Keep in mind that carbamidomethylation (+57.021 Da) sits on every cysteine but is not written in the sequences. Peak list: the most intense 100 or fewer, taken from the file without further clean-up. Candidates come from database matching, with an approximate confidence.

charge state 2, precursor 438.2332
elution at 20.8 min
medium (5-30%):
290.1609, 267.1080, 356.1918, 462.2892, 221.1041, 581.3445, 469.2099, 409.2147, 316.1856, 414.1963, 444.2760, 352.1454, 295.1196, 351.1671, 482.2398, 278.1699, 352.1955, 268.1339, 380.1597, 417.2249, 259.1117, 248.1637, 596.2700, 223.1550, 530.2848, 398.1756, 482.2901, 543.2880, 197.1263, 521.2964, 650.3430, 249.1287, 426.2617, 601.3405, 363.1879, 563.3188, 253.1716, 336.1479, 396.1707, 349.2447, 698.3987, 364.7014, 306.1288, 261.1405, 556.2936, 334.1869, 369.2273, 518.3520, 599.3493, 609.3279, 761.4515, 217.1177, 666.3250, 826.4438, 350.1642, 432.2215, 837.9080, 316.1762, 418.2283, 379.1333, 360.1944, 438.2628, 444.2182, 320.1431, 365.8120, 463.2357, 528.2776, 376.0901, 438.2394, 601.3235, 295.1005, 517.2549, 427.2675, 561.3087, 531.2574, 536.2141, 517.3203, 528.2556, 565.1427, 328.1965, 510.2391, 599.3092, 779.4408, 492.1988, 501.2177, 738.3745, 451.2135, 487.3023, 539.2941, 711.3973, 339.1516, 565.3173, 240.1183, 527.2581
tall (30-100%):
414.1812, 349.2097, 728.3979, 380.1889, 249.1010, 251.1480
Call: FEHITTK
P(correct): 0.95
Alternative assignments: none
PTMs: none | Error: -3.4 ppm | Intensity explained: 29% | Cleavages seen: 5 of 6 | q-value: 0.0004 | Protein: Dihydroorotase (pyrC, Q8X8N8) | Taxon: Escherichia coli | Neutral mass: 874.452 Da | Specificity: one end was not made by the enzyme | Residues whose order the peaks leave open: T6-K7
Explained peaks:
414.1812	b3
349.2097	y3
728.3979	y6
356.1918	y6-NH3++
462.2892	y4
581.3445	y5-H2O
316.1856	int ITT
444.2760	y4-H2O
259.1117	b2-H2O
248.1637	y2
249.1287	a2
396.1707	b3-H2O
364.7014	y6++
599.3493	y5
438.2394	prec++
527.2581	b4

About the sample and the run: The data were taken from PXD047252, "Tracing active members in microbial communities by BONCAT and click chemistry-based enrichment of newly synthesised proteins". Organisms in this study: Saccharomyces cerevisiae and Escherichia coli str. K-12 substr. W3110. Peptides were produced with trypsin as the protease. Run on Bruker Daltonics timsTOF series.